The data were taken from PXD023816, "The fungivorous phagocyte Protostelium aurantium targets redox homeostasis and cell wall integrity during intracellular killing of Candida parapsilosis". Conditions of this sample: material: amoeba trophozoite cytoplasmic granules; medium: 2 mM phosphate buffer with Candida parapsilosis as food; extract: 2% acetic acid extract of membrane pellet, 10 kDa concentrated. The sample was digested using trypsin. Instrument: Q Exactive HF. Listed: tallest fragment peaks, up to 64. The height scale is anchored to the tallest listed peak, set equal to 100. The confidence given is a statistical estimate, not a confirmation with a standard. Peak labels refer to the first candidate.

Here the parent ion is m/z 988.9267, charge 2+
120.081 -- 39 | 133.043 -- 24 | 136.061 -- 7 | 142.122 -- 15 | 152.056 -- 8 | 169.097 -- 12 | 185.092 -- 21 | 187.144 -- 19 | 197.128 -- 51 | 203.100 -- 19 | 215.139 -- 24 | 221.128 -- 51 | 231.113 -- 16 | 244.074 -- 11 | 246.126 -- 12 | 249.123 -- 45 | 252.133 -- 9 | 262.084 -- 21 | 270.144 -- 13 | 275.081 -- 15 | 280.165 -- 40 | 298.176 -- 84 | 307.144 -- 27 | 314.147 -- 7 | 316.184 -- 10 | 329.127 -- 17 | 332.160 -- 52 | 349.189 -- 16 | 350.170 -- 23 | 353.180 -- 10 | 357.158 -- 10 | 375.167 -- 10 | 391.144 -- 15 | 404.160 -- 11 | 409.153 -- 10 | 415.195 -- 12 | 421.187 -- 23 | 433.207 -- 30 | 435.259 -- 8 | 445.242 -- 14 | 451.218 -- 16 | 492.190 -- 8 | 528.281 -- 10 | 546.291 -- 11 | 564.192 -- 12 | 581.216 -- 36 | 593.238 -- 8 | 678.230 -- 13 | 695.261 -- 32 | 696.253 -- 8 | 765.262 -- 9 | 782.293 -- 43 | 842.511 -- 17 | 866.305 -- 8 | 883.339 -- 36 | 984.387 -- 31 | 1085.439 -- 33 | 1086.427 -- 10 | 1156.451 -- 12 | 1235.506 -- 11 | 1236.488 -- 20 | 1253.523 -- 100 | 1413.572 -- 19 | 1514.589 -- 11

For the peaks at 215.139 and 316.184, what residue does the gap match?
A gap of 101.045 fits threonine (T), residue mass 101.048.

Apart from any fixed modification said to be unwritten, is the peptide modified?
The answer is yes: carbamidomethylation on C6, carbamidomethylation on C14 and carbamidomethylation on C16.

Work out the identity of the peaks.
y2 +C[Carbamidomethyl]K 307.144, y3 +N 421.187, y4 +C[Carbamidomethyl] 581.216, y5 +N 695.261, y6 +S 782.293, y7 +T 883.339, y8 +T 984.387, y9 +T 1085.439, y11 +PA 1253.523, y13 +TC[Carbamidomethyl] 1514.589, b2 +IT 215.139, b3 +T 316.184, y3-NH3 404.160, y4-NH3 564.192, y5-NH3 678.230, y6-NH3 765.262, y7-NH3 866.305, y11-H2O 1235.506, y11-NH3 1236.488, b2-H2O 197.128, b3-H2O 298.176, b4-H2O 445.242, b5-H2O 546.291, a2 187.144, internal-PA 169.097, internal-TF-CO 221.128, internal-TF-H2O 231.113, internal-TC[Carbamidomethyl]-H2O 244.074, internal-TF 249.123, internal-PAT-H2O 252.133, internal-TC[Carbamidomethyl] 262.084, internal-PAT 270.144, internal-NC[Carbamidomethyl] 275.081, internal-C[Carbamidomethyl]PA 329.127, internal-TTF-H2O 332.160, internal-TTF 350.170, internal-FTC[Carbamidomethyl]-H2O 391.144, internal-FTC[Carbamidomethyl] 409.153, internal-TTFT 451.218, immonium F 120.081, immonium C(cam) 133.043

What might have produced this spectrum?
ITTFTC[Carbamidomethyl]PATTTSNC[Carbamidomethyl]NC[Carbamidomethyl]K
Assignment confidence: almost certain, 99%
Close rivals: none

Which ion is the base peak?
At m/z 1253.523 the ion is y11, which denotes the last 11 residues (PATTTSNCNCK), charge 1+.